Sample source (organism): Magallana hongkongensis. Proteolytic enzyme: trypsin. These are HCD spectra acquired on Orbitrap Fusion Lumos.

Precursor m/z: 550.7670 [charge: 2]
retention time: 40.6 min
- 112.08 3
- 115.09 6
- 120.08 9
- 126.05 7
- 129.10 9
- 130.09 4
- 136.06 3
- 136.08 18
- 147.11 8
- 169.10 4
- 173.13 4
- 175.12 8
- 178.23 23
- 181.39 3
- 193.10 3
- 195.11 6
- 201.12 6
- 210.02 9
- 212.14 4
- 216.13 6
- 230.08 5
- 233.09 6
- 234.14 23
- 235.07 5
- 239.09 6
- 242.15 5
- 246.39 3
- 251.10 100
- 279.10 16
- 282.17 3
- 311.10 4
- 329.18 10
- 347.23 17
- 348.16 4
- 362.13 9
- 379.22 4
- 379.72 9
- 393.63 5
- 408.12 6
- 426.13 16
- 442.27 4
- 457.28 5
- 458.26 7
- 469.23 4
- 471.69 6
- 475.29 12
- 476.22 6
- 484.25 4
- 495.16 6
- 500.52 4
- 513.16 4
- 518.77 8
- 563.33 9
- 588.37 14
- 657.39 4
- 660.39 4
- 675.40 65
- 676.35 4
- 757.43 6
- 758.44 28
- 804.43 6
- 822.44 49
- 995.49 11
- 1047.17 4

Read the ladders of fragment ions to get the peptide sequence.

A neutral mass of 1099.519 Da follows from the precursor at m/z 550.7670 with charge 2+.

y ladder, starting at 19.018 for water plus a proton, read from the C-terminus:
y1 147.11: +128.09 = K
y2 234.14: +87.03 = S
y3 347.23: +113.09 = L/I
y4 475.29: +128.06 = Q
y5 588.37: +113.08 = L/I
y6 675.40: +87.03 = S
y7 822.44: +147.04 = M(+15.99)
Last y ion to MH+: 278.09 = a gap (could be D + Y, or M + M(+15.99), in either order)

Series: b; read from: N-terminus; start: a proton (1.007):
b2 279.10: +278.09 = a gap (could be D + Y, or F + M, or M + M(+15.99), in either order)
b3 426.13: +147.03 = M(+15.99)
b4 513.16: +87.03 = S

So far the sequence reads [278.09]M[Oxidation]SLQLSK, with masses in place of the unread parts. Read L as L or I.

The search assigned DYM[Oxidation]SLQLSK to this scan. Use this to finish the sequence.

Gap 278.09 -> DY (278.090)
Peptide mass: 1099.522 Da (calculated).

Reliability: very strong
Labelled peaks: 129.10: y1-H2O | 130.09: y1-NH3 | 136.08: immonium Y | 147.11: y1 | 173.13: int(SL-CO) | 201.12: int(SL) | 216.13: y2-H2O | 234.14: y2 | 235.07: int(M[Oxidation]S) | 242.15: int(LQ) | 251.10: a2 | 279.10: b2 | 311.10: int(YM[Oxidation]) | 329.18: int(SLQ) | 347.23: y3 | 348.16: int(M[Oxidation]SL) | 362.13: b3-CH4SO | 408.12: b3-H2O | 426.13: b3 | 442.27: int(SLQL) | 457.28: y4-H2O | 458.26: y4-NH3 | 475.29: y4 | 476.22: int(M[Oxidation]SLQ) | 484.25: y8-H2O^2+ | 495.16: b4-H2O | 513.16: b4 | 518.77: p-CH4SO^2+ | 588.37: y5 | 657.39: y6-H2O | 675.40: y6 | 758.44: y7-CH4SO | 804.43: y7-H2O | 822.44: y7